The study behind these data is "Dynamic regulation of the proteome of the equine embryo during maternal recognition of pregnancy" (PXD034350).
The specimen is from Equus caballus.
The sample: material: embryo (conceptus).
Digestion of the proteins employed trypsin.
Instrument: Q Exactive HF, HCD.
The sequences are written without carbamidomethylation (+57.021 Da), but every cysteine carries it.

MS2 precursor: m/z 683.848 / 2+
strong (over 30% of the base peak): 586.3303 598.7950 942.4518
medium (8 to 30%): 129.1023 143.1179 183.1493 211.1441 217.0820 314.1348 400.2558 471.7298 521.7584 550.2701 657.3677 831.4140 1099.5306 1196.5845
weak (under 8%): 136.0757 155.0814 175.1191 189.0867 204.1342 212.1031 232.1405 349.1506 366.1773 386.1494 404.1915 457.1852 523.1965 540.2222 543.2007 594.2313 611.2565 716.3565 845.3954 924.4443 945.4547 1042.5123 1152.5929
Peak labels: no assignments
Potential peptides: unidentified
Precursor neutral mass: 1365.681 Da